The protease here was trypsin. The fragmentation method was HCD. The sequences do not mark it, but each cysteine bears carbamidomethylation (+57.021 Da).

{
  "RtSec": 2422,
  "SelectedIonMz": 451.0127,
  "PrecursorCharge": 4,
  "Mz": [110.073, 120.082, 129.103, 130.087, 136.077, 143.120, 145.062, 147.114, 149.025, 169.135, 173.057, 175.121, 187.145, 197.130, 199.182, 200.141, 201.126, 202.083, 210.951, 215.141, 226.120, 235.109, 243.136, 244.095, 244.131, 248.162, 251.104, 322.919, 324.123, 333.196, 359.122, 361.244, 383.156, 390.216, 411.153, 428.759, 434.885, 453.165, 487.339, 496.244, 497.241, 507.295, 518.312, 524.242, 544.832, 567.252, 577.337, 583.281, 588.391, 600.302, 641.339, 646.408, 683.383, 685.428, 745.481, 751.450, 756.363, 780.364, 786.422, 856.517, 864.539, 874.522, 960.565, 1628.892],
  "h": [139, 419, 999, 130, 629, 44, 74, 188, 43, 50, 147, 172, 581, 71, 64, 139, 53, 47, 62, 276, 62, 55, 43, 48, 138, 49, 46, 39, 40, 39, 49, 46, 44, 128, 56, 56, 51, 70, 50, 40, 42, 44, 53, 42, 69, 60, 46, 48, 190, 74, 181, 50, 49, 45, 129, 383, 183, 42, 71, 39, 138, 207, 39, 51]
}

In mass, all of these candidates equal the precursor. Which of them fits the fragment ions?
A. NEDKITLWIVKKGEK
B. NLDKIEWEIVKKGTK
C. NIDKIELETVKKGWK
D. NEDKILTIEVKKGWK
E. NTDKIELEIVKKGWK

D
Number of matched b and y ions: 5 for A, 3 for B, 7 for C, 11 for D and 6 for E.

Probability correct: 99%
Fragment assignments:
129.10,y1-H2O
874.52,y7
147.11,y1
130.09,y1-NH3
745.48,y6
390.22,y3
600.30,b5
544.83,y9++
428.76,y7-H2O++
235.11,b4-H2O++
518.31,y4
646.41,y5
359.12,b3
244.10,b2
583.28,b5-NH3
856.52,y7-H2O
333.20,y2